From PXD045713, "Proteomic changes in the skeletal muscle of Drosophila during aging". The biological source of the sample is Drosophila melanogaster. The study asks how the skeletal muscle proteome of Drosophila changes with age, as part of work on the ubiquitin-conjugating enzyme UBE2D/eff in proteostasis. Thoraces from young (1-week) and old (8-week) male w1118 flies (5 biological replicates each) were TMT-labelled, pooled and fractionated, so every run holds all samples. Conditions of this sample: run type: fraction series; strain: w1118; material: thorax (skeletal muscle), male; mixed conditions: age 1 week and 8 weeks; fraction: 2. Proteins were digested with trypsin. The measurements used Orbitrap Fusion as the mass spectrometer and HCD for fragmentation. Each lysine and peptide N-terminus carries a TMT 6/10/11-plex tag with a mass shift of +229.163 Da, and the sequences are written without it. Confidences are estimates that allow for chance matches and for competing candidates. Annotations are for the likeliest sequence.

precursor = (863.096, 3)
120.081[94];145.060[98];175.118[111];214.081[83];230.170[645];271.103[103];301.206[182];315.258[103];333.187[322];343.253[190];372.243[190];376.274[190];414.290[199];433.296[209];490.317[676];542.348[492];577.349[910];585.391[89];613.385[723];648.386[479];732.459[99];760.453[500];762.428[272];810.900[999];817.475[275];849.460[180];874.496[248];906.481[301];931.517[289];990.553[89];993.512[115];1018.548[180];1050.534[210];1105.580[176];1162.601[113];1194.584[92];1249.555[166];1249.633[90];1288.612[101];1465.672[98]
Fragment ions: 376.274 [y1 +K] | 433.296 [y2 +G] | 490.317 [y3 +G] | 577.349 [y4 +S] | 648.386 [y5 +A] | 762.428 [y6 +N] | 849.460 [y7 +S] | 906.481 [y8 +G] | 993.512 [y9 +S] | 1050.534 [y10 +G] | 1194.584 [y12 +GS] | 343.253 [b1 +I] | 414.290 [b2 +A] | 542.348 [b3 +Q] | 613.385 [b4 +A] | 760.453 [b5 +F] | 817.475 [b6 +G] | 874.496 [b7 +G] | 931.517 [b8 +G] | 1018.548 [b9 +S] | 1105.580 [b10 +S] | 1162.601 [b11 +G] | 1249.633 [b12 +S] | 1465.672 [y16-NH3] | 315.258 [a1] | 585.391 [a4] | 732.459 [a5] | 990.553 [a9] | 145.060 [int GS] | 120.081 [F immonium] | 230.170 [whole tag]
Shortlist:
1. IAQAFGGGSSGSGSGSGSGSNASGGK, confident, 99%
PTMs: only the fixed ones
Formula: C99[13C]8H173N31[15N]2O41
Calculated monoisotopic mass: 2586.2676 Da
Explained intensity: 79%
Taxon: Drosophila melanogaster
Neutral mass: 2586.266 Da
Stretches of unproven order: G13-S14, G15-S16